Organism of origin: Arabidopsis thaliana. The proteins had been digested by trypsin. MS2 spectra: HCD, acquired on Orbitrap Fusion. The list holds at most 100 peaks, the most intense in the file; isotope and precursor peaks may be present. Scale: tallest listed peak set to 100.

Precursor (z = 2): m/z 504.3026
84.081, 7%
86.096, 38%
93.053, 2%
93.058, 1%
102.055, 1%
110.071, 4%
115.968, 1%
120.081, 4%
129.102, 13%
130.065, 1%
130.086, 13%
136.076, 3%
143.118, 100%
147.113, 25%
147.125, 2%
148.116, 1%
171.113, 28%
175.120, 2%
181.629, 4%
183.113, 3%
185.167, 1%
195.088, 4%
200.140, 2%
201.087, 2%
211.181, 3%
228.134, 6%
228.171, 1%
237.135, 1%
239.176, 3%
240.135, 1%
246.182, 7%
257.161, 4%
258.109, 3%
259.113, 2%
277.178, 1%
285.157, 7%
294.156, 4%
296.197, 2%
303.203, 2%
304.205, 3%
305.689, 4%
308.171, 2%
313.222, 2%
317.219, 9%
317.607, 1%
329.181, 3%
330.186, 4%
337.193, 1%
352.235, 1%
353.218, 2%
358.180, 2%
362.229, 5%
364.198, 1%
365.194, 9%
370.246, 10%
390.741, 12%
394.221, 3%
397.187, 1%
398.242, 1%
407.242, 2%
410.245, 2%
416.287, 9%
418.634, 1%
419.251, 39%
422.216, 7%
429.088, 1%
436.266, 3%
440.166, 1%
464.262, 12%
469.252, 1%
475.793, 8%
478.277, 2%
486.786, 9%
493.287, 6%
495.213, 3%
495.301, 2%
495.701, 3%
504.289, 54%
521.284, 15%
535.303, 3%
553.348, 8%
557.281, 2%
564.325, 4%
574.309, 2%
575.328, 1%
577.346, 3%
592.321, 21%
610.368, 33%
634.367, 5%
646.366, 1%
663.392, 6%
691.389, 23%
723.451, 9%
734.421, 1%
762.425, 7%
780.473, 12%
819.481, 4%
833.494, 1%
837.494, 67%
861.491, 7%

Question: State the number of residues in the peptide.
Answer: Length: 11 residues.

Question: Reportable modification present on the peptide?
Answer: Nope.

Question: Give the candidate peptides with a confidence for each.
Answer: GLGGLGHVAVK [firm, 99%]

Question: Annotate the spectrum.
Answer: 147.113 -> y1+ | 246.182 -> y2+ | 317.219 -> y3+ | 416.287 -> y4+ | 553.348 -> y5+ | 277.178 -> y5++ | 610.368 -> y6+ | 305.689 -> y6++ | 723.451 -> y7+ | 362.229 -> y7++ | 780.473 -> y8+ | 390.741 -> y8++ | 837.494 -> y9+ | 419.251 -> y9++ | 475.793 -> y10++ | 171.113 -> b2+ | 228.134 -> b3+ | 285.157 -> b4+ | 398.242 -> b5+ | 592.321 -> b7+ | 691.389 -> b8+ | 762.425 -> b9+ | 861.491 -> b10+ | 129.102 -> y1-H2O+ | 130.086 -> y1-NH3+ | 228.171 -> y2-H2O+ | 574.309 -> b7-H2O+ | 337.193 -> b8-H2O++ | 143.118 -> a2+ | 200.140 -> a3+ | 257.161 -> a4+ | 370.246 -> a5+ | 564.325 -> a7+ | 663.392 -> a8+ | 495.301 -> precursor-H2O++ | 195.088 -> int. GH | 237.135 -> int. HV | 294.156 -> int. GHV | 308.171 -> int. LGH | 365.194 -> int. GLGH | 407.242 -> int. LGHV | 84.081 -> Imm-K-NH3 | 86.096 -> Imm-L/I | 110.071 -> Imm-H | 148.116 -> y1+ iso1

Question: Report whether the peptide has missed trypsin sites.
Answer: No.